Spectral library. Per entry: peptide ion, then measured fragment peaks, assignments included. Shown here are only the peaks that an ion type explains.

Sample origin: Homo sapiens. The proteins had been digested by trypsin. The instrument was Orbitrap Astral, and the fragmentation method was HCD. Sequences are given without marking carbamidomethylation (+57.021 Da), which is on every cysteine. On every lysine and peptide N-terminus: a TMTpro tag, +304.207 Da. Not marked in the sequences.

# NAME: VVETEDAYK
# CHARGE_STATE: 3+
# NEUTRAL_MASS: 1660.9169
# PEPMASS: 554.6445
"n","mz","rel. int.","assignment"
"1","451.320","10000","y1"
"2","614.384","7471","y2"
"3","136.076","7188","imm. Y"
"4","632.395","7026","b3"
"5","404.283","6255","b1"
"6","503.351","5776","b2"
"7","977.510","2607","b6"
"8","715.432","2371","b4-H2O"
"9","733.442","2220","b4"
"10","346.124","1875","TED internal"
"11","305.214","1375","cleaved tag"
"12","213.087","1256","ET-H2O internal"
"13","245.077","1217","ED internal"
"14","231.097","1209","ET internal"
"15","685.423","1196","y3"
"16","376.288","1182","a1"
"17","800.446","1100","y4"
"18","1048.548","1067","b7"
"19","159.076","822","DA-CO internal"
"20","203.102","817","ET-CO internal"
"21","307.695","767","y2^2+"
"22","227.065","676","ED-H2O internal"
"23","862.483","599","b5"
"24","604.400","562","a3"
"25","475.354","467","a2"
"26","187.071","333","DA internal"
"27","844.479","327","b5-H2O"
"28","328.113","307","TED-H2O internal"
"29","229.119","219","VE internal"
"30","705.445","217","a4"
"31","959.503","193","b6-H2O"
How sure: confident, 99%

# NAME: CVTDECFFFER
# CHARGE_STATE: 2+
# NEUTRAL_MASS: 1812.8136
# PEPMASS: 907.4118
"n","mz","rel. int.","assignment"
"1","120.080","10000","imm. F"
"2","175.119","9543","y1"
"3","1034.442","9056","y7"
"4","564.311","5647","b2"
"5","451.227","5372","y3"
"6","905.392","4464","y6"
"7","455.173","4425","CFF internal"
"8","1069.459","3803","b6"
"9","780.382","3195","b4"
"10","112.086","2044","imm. R-NH3"
"11","1216.536","1857","b7"
"12","437.255","1855","a1"
How sure: confident, 99%

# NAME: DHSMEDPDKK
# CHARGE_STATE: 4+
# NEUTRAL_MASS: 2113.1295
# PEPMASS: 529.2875
"n","mz","rel. int.","assignment"
"1","548.352","10000","y4^2+"
"2","110.071","7916","imm. H"
"3","279.151","7368","b2^2+"
"4","420.240","6975","b1"
"5","322.669","6210","b3^2+"
"6","313.662","5775","b3-H2O^2+"
"7","451.318","4924","y1"
"8","557.303","2776","b2"
"9","670.389","2467","y6^2+"
"10","442.315","2328","y2^2+"
"11","305.215","2137","cleaved tag"
"12","388.187","1841","b4^2+"
"13","735.918","1502","y7^2+"
"14","524.788","1485","parent-H2O^4+"
"15","501.224","1340","b6-H2O^2+"
"16","644.338","1157","b3"
How sure: confident, 99%

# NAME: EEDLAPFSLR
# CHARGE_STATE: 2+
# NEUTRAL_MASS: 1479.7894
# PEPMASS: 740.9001
"n","mz","rel. int.","assignment"
"1","803.480","10000","y7"
"2","175.119","3692","y1"
"3","678.326","3562","b3"
"4","358.211","1888","y3-NH3"
"5","602.332","1651","y5-NH3"
"6","791.409","1248","b4"
"7","918.505","1038","y8"
"8","690.398","1027","y6"
"9","332.159","842","PFS internal"
"10","1193.609","834","b8"
How sure: confident, 99%